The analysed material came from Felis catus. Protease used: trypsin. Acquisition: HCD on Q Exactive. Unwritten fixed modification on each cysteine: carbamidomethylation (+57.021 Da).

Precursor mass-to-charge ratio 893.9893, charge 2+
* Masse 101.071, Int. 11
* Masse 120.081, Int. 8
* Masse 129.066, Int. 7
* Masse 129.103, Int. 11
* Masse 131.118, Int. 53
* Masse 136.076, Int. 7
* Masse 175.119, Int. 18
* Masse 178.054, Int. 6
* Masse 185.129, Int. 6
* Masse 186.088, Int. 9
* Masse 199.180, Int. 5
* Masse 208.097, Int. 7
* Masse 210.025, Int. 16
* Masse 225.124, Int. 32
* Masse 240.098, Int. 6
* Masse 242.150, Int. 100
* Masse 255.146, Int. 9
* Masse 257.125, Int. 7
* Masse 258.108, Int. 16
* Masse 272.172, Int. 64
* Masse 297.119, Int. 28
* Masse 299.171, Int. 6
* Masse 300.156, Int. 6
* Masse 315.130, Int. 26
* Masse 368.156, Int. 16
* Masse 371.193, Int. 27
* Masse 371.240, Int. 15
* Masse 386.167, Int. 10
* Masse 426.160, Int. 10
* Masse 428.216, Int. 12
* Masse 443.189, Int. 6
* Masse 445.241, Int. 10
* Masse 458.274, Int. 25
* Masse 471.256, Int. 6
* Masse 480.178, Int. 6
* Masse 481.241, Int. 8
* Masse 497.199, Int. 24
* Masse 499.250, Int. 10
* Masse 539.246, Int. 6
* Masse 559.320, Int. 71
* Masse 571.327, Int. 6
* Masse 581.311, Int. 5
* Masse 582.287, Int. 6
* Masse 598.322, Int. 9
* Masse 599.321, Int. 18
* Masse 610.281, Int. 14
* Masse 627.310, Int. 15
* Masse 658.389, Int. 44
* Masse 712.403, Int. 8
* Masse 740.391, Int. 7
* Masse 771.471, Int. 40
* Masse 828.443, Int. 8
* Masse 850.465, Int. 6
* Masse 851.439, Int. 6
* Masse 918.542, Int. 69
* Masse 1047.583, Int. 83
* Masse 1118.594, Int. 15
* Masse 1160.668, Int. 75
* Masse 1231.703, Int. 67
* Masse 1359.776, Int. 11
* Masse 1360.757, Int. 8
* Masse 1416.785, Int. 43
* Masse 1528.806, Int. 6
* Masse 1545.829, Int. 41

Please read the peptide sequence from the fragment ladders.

The precursor m/z of 893.9893 at charge 2+ translates to a neutral mass of 1785.964 Da.

The y ions, taken from the C-terminus, build up from water plus a proton (19.018):
y1 175.119: +156.101 = R
y2 272.172: +97.053 = P
y3 371.240: +99.068 = V
y4 458.274: +87.034 = S
y5 559.320: +101.046 = T
y6 658.389: +99.069 = V
y7 771.471: +113.082 = L/I
y8 918.542: +147.071 = F
y9 1047.583: +129.041 = E
y10 1160.668: +113.085 = L/I
y11 1231.703: +71.035 = A
y12 1359.776: +128.073 = Q
y13 1416.785: +57.009 = G
y14 1545.829: +129.044 = E
Remaining mass between the last y ion and MH+: 241.14 = tentatively L/I + Q, order unknown

The b ions, taken from the N-terminus, build up from a proton (1.007):
b2 242.150: +241.143 = tentatively L/I + Q, order unknown
b3 371.193: +129.043 = E
b4 428.216: +57.023 = G
b6 627.310: +199.094 = tentatively A + Q, order unknown
b7 740.391: +113.081 = L/I

Together the steps give [gap 241.143]EGQALEFLVTSVPR, with each open stretch written as its mass. Any L could be I.

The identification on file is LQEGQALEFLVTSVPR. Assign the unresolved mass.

LQ accounts for the 241.143 gap (calc. 241.143).
Its calculated mass is 1785.962 Da, and the precursor gives 1785.964.

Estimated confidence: very high, 99%
Peaks accounted for: 101.071 (Q immonium), 120.081 (F immonium), 175.119 (y(1)), 185.129 (int AL), 186.088 (int GQ), 225.124 (b(2)-NH3), 240.098 (int QE-H2O), 242.150 (b(2)), 255.146 (y(2)-NH3), 257.125 (int GQA), 258.108 (int QE), 272.172 (y(2)), 297.119 (int QEG-H2O), 315.130 (int QEG), 371.193 (b(3)), 371.240 (y(3)), 386.167 (int EGQA), 428.216 (b(4)), 443.189 (int QEGQ), 458.274 (y(4)), 539.246 (b(5)-NH3), 559.320 (y(5)), 610.281 (b(6)-NH3), 627.310 (b(6)), 658.389 (y(6)), 712.403 (a(7)), 740.391 (b(7)), 771.471 (y(7)), 828.443 (y(15)-H2O++), 918.542 (y(8)), 1047.583 (y(9)), 1160.668 (y(10)), 1231.703 (y(11)), 1359.776 (y(12)), 1416.785 (y(13)), 1528.806 (y(14)-NH3), 1545.829 (y(14))